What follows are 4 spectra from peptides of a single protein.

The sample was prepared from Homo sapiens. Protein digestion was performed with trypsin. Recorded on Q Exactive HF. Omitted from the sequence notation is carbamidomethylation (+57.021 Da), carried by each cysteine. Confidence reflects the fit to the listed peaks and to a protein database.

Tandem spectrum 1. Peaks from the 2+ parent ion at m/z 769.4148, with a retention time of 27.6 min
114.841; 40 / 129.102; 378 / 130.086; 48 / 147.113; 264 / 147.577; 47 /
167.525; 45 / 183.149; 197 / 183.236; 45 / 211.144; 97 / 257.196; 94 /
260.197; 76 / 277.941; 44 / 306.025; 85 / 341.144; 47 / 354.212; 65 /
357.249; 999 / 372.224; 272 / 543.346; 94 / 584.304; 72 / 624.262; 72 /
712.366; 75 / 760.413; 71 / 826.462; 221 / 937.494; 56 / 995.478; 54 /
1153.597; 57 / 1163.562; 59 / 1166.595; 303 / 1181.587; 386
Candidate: KKDPDQPADSVPLK (secure, 99%)
Matched peaks:
y1-H2O: 129.102
y1-NH3: 130.086
y1: 147.113
int(PL-CO): 183.149
int(PL): 211.144
b2: 257.196
y2: 260.197
int(PDQ): 341.144
b3-H2O: 354.212
y3: 357.249
b3: 372.224
y5: 543.346
b5: 584.304
int(PDQPAD): 624.262
b6: 712.366
parent-H2O++: 760.413
y8: 826.462
y9-NH3: 937.494
b9: 995.478
b11-H2O: 1163.562
y11: 1166.595
b11: 1181.587

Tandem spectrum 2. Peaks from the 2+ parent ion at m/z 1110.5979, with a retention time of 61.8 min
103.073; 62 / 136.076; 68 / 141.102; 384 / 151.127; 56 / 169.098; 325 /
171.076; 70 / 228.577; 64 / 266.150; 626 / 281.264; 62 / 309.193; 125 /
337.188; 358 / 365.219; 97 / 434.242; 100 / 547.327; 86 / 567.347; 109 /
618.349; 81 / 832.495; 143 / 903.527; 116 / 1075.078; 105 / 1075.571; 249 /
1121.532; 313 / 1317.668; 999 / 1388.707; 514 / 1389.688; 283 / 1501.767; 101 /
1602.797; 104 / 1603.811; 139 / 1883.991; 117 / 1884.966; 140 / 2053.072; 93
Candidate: APPAPALTLAPVPSQYLCTPR (secure, 99%)
Matched peaks:
Imm-Y: 136.076
a2: 141.102
b2: 169.098
b3: 266.150
a4: 309.193
b4: 337.188
int(APVP): 365.219
b5: 434.242
int(PPAPAL): 547.327
int(PALTLA): 567.347
b7: 618.349
b9: 832.495
b10: 903.527
y20++: 1075.078
y20++ iso1: 1075.571
y9: 1121.532
y11: 1317.668
y12: 1388.707
y13: 1501.767
y17: 1883.991

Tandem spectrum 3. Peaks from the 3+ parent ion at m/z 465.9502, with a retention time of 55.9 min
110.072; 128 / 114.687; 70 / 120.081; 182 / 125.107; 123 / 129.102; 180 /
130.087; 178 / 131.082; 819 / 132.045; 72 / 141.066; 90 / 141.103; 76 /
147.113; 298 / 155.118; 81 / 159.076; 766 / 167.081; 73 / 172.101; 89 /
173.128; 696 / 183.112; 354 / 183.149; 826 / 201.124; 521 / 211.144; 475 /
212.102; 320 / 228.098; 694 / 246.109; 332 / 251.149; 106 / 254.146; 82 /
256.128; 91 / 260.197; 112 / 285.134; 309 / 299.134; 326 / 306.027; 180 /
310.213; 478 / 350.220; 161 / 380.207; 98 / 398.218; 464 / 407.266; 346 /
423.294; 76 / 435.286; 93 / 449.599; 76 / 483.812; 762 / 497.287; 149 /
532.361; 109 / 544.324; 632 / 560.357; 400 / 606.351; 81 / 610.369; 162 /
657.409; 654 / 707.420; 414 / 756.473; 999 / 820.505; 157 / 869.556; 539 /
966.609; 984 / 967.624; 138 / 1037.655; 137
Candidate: LSASAPLVIHFLK (secure, 99%)
Matched peaks:
Imm-H: 110.072
Imm-F: 120.081
y1-H2O: 129.102
y1-NH3: 130.087
int(SA-CO): 131.082
int(SA-H2O): 141.066
y1: 147.113
int(SA): 159.076
a2: 173.128
b2-H2O: 183.112
int(PL-CO): 183.149
b2: 201.124
int(PL): 211.144
int(SAS-H2O): 228.098
int(SAS): 246.109
int(IH): 251.149
int(SAP): 256.128
y2: 260.197
int(HF): 285.134
int(PLV): 310.213
int(VIH): 350.220
int(IHF): 398.218
y3: 407.266
int(PLVI): 423.294
y7++: 435.286
y8++: 483.812
int(VIHF): 497.287
y4: 544.324
int(PLVIH): 560.357
y5: 657.409
int(PLVIHF): 707.420
y6: 756.473
y7: 869.556
y8: 966.609
y9: 1037.655

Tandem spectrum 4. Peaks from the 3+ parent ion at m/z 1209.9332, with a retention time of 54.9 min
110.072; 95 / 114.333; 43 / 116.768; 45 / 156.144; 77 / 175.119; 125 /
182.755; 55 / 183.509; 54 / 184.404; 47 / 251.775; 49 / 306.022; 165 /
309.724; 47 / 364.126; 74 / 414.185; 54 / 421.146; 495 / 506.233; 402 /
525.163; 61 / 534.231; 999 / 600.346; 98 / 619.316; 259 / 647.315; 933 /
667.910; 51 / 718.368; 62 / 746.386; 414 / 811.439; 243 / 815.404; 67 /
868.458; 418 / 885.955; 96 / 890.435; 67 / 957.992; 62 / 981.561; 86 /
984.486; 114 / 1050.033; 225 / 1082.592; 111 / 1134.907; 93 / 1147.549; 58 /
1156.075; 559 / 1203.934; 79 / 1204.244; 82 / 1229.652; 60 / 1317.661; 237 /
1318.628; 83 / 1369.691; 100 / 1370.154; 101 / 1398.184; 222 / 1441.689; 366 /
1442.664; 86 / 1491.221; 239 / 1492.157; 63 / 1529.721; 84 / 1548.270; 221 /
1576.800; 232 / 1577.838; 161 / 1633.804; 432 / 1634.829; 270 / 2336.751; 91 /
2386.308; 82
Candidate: (-17.03)-QDHGLIVSGPSKDPDLASGHGPYSFTLGPNPTVQR (secure, 99%)
Matched peaks:
Imm-H: 110.072
y1: 175.119
b3: 364.126
b4: 421.146
a5: 506.233
b5: 534.231
y5: 600.346
a6: 619.316
b6: 647.315
b7: 746.386
y7: 811.439
b8-H2O: 815.404
y8: 868.458
y16++: 885.955
b9: 890.435
y18++: 957.992
y9: 981.561
y19-H2O++: 984.486
y20++: 1050.033
y10: 1082.592
b23-H2O++: 1147.549
y22++: 1156.075
parent-H2O+++: 1203.934
parent-NH3+++: 1204.244
y11: 1229.652
b13: 1317.661
y26++: 1369.691
y27++: 1398.184
y28++: 1441.689
y29++: 1491.221
b15: 1529.721
y14: 1576.800
y15: 1633.804

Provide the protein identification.
Cadherin-16 (CDH16, O75309).

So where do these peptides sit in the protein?
LSASAPLVIHFLK (646-658), APPAPALTLAPVPSQYLCTPR (659-679), QDHGLIVSGPSKDPDLASGHGPYSFTLGPNPTVQR (680-714), KKDPDQPADSVPLK (813-826).

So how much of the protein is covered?
Coverage by residue: 83 of 829 (10%).